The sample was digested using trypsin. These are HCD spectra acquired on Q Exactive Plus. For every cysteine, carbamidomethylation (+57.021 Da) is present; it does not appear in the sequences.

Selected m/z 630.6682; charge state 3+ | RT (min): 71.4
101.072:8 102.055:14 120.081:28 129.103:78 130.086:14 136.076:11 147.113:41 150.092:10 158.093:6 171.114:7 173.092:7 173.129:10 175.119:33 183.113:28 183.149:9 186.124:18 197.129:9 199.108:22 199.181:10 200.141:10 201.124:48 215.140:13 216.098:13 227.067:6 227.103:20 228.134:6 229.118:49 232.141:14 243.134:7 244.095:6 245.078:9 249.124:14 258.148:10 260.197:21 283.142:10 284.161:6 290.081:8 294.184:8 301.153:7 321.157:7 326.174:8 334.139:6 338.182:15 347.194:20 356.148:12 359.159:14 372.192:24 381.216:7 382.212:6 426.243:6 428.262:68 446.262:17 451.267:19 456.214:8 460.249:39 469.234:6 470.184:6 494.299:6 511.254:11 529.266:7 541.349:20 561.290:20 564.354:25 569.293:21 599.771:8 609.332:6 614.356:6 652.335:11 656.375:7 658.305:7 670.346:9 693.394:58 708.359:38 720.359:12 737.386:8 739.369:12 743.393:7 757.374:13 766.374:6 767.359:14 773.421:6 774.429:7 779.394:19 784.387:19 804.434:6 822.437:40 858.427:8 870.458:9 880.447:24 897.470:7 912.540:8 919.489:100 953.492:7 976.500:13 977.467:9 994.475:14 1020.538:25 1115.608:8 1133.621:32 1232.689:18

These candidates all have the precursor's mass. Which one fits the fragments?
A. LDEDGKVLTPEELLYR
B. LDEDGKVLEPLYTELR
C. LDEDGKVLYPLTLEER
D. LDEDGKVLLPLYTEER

LDEDGKVLTPEELLYR, labeled A.

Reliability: confident
Ion assignments: 102.055 = imm E | 136.076 = imm Y | 158.093 = y1-NH3 | 175.119 = y1 | 201.124 = a2 | 229.118 = b2 | 301.153 = internal DGK | 321.157 = y2-NH3 | 338.182 = y2 | 356.148 = internal PEE | 451.267 = y3 | 460.249 = y7^2 | 564.354 = y4 | 658.305 = b6 | 693.394 = y5 | 739.369 = b7-H2O | 757.374 = b7 | 804.434 = y6-H2O | 822.437 = y6 | 870.458 = b8 | 880.447 = y15-NH3^2 | 919.489 = y7 | 953.492 = b9-H2O | 1020.538 = y8 | 1115.608 = y9-H2O | 1133.621 = y9 | 1232.689 = y10
Apparently also in the isolation window: KDDPLTNLNTAFDVAEK (3+, m/z 630.99): 147.113 = y1 | 347.194 = y3 | 359.159 = b3 | 446.262 = y4 | 561.290 = y5 | 569.293 = b5 | 708.359 = y6 | 779.394 = y7 | 784.387 = b7 | 897.470 = b8